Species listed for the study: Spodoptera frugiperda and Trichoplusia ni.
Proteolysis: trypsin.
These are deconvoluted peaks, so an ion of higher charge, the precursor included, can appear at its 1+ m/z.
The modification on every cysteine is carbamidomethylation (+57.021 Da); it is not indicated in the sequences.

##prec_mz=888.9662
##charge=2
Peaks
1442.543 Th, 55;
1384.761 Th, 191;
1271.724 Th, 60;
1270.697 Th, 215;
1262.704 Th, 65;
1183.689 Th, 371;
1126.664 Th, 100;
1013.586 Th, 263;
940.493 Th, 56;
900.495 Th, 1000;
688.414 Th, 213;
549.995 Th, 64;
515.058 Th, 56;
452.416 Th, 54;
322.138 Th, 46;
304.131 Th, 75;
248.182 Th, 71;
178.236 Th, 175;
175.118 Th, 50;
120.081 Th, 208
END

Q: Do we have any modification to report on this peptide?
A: No, nothing to report.

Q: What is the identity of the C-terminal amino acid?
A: Arginine (R).

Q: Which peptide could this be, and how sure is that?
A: SSFANSGLLPDTILWR, 99%

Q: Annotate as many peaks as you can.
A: Imm-F (120.08); y1+ (175.12); b3-H2O+ (304.13); b3+ (322.14); y5+ (688.41); y7+ (900.50); y8+ (1013.59); y9+ (1126.66); y10+ (1183.69); y11+ (1270.70); y12+ (1384.76)

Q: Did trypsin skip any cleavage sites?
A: The peptide contains none.

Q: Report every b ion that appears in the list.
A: b3.

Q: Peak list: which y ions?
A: y1, y5, y7, y8, y9, y10, y11 and y12.